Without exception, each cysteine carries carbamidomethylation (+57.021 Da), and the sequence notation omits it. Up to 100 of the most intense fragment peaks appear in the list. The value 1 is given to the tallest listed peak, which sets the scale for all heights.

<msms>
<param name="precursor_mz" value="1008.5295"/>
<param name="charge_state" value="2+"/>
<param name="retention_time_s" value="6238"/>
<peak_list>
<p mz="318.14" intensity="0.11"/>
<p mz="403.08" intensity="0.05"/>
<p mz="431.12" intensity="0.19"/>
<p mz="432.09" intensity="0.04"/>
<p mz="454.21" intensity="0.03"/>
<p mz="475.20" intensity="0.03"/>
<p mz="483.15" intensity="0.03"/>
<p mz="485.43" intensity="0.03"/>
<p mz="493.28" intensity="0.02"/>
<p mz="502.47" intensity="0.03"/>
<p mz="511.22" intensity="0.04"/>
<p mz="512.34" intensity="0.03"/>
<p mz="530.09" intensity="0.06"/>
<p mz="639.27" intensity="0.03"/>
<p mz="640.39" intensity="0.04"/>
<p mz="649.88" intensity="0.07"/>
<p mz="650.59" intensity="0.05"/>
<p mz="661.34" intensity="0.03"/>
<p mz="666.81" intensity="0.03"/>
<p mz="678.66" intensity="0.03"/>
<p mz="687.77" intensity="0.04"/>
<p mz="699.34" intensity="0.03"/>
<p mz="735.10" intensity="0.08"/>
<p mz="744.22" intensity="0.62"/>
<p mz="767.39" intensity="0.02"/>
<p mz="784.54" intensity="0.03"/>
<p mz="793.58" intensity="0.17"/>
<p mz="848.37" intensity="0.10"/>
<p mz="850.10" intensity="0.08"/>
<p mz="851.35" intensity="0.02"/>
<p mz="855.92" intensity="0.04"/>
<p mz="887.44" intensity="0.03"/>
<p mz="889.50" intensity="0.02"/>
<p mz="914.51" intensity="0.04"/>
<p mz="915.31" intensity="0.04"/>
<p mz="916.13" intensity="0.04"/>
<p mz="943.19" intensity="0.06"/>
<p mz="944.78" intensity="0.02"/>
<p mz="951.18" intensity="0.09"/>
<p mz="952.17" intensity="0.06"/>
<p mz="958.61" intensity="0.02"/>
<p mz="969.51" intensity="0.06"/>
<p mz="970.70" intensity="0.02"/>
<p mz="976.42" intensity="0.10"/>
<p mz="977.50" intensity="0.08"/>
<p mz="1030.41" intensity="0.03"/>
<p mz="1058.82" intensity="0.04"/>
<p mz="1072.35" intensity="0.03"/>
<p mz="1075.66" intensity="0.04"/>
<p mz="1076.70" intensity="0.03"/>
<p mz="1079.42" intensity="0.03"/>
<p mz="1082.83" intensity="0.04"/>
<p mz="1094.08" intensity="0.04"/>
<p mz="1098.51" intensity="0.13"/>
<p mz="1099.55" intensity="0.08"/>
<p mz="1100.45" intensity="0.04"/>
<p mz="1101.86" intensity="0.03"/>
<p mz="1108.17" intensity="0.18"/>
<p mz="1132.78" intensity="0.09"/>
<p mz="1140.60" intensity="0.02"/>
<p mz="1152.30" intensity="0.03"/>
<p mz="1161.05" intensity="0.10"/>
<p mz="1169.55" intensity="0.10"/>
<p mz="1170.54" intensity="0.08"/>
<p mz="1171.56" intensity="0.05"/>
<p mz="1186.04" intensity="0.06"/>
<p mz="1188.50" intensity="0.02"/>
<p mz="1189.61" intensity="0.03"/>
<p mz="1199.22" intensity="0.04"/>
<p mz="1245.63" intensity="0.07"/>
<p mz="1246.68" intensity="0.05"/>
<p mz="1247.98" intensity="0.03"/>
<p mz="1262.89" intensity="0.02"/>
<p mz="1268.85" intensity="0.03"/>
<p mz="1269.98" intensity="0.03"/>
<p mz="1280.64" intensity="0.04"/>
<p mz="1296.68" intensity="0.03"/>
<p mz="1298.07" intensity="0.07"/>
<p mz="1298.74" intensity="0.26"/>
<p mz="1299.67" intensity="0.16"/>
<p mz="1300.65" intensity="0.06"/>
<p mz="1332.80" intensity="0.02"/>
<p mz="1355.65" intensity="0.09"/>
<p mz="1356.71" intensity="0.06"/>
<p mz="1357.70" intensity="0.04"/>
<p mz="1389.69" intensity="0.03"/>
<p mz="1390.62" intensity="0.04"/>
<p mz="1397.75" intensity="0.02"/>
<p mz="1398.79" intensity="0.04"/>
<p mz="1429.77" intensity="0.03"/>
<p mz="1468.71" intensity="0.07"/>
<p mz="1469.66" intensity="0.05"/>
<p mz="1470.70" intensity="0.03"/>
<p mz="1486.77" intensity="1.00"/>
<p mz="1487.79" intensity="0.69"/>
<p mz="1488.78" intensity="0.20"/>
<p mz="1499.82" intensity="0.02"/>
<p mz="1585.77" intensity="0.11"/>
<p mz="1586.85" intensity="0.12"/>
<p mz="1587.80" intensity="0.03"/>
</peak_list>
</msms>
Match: DAMIVPGSGLVKKMAEAEGL (confidence 99%)
Modifications: none; Chemical formula: C87H150N22O28S2; Intensity explained: 49%; Taxon: Schizosaccharomyces pombe; Order not shown by the fragments: A2-I4, G7-S8, G9-V11, M14-L20
What each peak is:
ion	m/z
y(3) or b(3)	318.14
a(4)	403.08
b(4)	431.12
b(4) iso1	432.09
y(15)^2	744.22
y(16)^2	793.58
y(8)	848.37
y(17)^2 or b(17)^2	850.10
y(19)^2	951.18
y(9)	976.42
y(9) iso1	977.50
a(12)	1140.60
y(12)	1245.63
y(12) iso1	1246.68
b(13)	1296.68
y(14)	1389.69
y(15)-H2O	1468.71
y(15)	1486.77
y(15) iso1	1487.79
y(16)	1585.77
y(16) iso1	1586.85

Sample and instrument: Biological source: Schizosaccharomyces pombe OY26. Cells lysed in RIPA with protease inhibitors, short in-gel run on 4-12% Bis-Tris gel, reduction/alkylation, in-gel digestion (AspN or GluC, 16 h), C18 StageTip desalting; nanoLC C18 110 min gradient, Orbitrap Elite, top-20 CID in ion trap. Recorded for this sample: strain: oy26; material: whole cell lysate; extract: in-gel digest with AspN. The proteins underwent Asp-N digestion. Fragment spectra were generated by CID and measured on LTQ Orbitrap Elite. MS2 resolution: low (0.5 m/z tolerance).